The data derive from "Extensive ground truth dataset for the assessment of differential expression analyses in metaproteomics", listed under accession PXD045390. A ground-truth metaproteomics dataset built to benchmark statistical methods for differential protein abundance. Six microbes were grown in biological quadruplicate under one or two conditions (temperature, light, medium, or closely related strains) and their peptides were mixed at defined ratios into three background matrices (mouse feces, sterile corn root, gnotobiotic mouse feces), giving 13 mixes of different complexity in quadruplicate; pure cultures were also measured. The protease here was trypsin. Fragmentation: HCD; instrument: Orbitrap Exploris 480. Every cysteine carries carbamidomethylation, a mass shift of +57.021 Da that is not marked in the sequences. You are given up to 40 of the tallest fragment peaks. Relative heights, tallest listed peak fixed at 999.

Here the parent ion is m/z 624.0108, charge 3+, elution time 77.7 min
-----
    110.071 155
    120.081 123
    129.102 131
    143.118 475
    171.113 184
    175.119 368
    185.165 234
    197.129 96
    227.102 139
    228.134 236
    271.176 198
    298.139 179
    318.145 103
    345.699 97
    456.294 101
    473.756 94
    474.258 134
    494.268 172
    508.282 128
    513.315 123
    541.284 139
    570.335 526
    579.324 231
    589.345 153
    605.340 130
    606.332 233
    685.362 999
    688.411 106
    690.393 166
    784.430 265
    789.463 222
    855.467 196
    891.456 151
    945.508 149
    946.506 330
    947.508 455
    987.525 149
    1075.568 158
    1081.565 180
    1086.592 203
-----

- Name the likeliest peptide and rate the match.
  VPAAIHVTPEAVDGGPIAR (0.99)

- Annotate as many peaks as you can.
  y1 +R at 175.119 | y4 +PIA at 456.294 | y5 +G at 513.315 | y6 +G at 570.335 | y7 +D at 685.362 | y8 +V at 784.430 | y9 +A at 855.467 | y11 +PE at 1081.565 | y11^2 at 541.284 | b2 +VP at 197.129 | b6 at 589.345 | b7 +V at 688.411 | b8 +T at 789.463 | b10^2 +PE at 508.282 | b11 +A at 1086.592 | internal AV-CO at 143.118 | internal AV at 171.113 | internal PE at 227.102 | internal PEA at 298.139 | imm(H) at 110.071

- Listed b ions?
  b2, b6, b7, b8, b10 and b11.

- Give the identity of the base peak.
  m/z: 685.362 | Ion: y7 | Description: the last 7 residues (DGGPIAR), charge 1+

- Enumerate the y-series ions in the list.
  y1, y4, y5, y6, y7, y8, y9 and y11.